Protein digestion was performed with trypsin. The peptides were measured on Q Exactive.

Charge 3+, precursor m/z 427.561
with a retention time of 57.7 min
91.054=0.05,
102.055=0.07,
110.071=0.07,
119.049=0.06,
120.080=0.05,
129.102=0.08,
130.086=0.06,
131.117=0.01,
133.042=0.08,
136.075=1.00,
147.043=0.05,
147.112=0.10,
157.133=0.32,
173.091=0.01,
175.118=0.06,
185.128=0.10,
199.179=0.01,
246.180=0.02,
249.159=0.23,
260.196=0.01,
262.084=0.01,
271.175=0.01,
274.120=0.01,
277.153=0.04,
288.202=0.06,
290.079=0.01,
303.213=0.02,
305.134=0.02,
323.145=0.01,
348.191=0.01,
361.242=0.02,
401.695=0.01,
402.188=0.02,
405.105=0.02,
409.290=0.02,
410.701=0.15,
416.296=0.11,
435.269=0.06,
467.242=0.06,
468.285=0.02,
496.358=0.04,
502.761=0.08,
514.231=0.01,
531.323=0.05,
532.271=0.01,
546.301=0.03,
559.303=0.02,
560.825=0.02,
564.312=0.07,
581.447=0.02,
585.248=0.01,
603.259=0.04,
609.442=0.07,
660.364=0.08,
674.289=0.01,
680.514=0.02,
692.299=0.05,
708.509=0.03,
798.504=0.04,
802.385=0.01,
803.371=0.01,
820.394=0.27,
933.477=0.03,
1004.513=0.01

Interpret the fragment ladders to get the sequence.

The precursor's neutral mass is 1279.661 Da, given m/z 427.561 and charge 3+.

y series | from C-terminus | start H2O + H+ (19.018):
y1 147.112: +128.094 = K
y2 303.213: +156.101 = R
y3 416.296: +113.083 = L/I
y4 531.323: +115.027 = D
y5 660.364: +129.041 = E
y6 820.394: +160.030 = C(+57.02)
y7 933.477: +113.083 = L/I
y8 1004.513: +71.036 = A
From the last y ion to the whole peptide (MH+): 276.16 = possibly L/I + Y (order not shown)

Starting from a proton (1.007), the b series reads from the N-terminus:
b2 277.153: +276.146 = possibly L/I + Y (order not shown)
b3 348.191: +71.038 = A

The steps fix [gap 276.146]ALC[Carbamidomethyl]EDLRK, where a mass stands for residues that they leave open. L is written for L/I.

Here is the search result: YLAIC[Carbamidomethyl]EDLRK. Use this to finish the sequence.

YL accounts for the 276.146 gap (calc. 276.147).
The peptide's calculated mass is 1279.659 Da.

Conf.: almost certain
Annotated peaks: 102.055 (Imm-E) | 129.102 (y1-H2O) | 130.086 (y1-NH3) | 133.042 (Imm-C(cam)) | 136.075 (Imm-Y) | 147.112 (y1) | 157.133 (int. LA-CO) | 185.128 (int. LA) | 249.159 (a2) | 262.084 (int. C[Carbamidomethyl]E-CO) | 274.120 (int. IC[Carbamidomethyl]) | 277.153 (b2) | 290.079 (int. C[Carbamidomethyl]E) | 303.213 (y2) | 348.191 (b3) | 401.695 (y6-H2O++) | 402.188 (y6-NH3++) | 405.105 (int. C[Carbamidomethyl]ED) | 410.701 (y6++) | 416.296 (y3) | 467.242 (y7++) | 502.761 (y8++) | 531.323 (y4) | 559.303 (y9++) | 660.364 (y5) | 802.385 (y6-H2O) | 803.371 (y6-NH3) | 820.394 (y6) | 933.477 (y7) | 1004.513 (y8)